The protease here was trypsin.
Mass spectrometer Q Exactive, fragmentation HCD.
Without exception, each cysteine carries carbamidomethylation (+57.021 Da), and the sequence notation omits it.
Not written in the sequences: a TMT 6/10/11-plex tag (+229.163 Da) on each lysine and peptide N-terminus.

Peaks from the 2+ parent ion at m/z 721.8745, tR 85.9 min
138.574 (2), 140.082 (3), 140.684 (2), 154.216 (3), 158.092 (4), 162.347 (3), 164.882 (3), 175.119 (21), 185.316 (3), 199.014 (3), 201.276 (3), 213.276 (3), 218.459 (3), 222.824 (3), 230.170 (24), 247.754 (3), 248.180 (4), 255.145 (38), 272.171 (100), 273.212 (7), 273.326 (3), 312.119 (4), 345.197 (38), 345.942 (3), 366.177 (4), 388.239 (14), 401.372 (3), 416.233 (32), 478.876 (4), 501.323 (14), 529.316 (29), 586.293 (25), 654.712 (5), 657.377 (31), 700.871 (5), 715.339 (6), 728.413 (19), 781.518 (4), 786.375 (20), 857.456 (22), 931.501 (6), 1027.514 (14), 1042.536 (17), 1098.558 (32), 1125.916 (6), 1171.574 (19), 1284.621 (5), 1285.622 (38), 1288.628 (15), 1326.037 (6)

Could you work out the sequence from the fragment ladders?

The precursor appears at m/z 721.8745 with charge 2+; its neutral mass is 1441.734 Da.

y fragments, read from the C-terminus, starting with one water and one proton (19.018):
y1 175.119: +156.101 = R
y2 272.171: +97.052 = P
y? 586.293: +314.122 = a gap that fits Q + W (order open)
y? 715.339: +129.046 = E
y? 786.375: +71.036 = A
y? 1027.514: +241.139 = a gap that fits L/I + Q (order open)
y? 1098.558: +71.044 = A
MH+ exceeds the last y ion by 344.18, corresponding to D with the terminal +229.16

b ladder as read from the N-terminus, with a proton (1.007) as the base:
b1 345.197: +344.190 = D with the terminal +229.16
b2 416.233: +71.036 = A
b3 529.316: +113.083 = L/I
b4 657.377: +128.061 = Q
b5 728.413: +71.036 = A
b6 857.456: +129.043 = E
b8 1042.536: +185.080 = a gap that fits A + N, or G + Q (order open)
b9 1171.574: +129.038 = E
Taking water and the last b ion from MH+ leaves 253.16 = a gap that fits P + R (order open)

Partial sequence: DALQAE<185.080>EPR. Read L as L or I.

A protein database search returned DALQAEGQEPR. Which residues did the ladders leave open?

GQ weighs 185.080, for the gap of 185.080.
Calculated mass 1441.736 Da; observed 1441.734 Da.

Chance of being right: 0.99
Peak identities:
175.119,y1
272.171,y2
586.293,y5
715.339,y6
786.375,y7
1027.514,y9
1098.558,y10
345.197,b1
416.233,b2
529.316,b3
657.377,b4
728.413,b5
857.456,b6
1042.536,b8
1171.574,b9
158.092,y1-NH3
255.145,y2-NH3
388.239,a2
501.323,a3
230.170,cleaved tag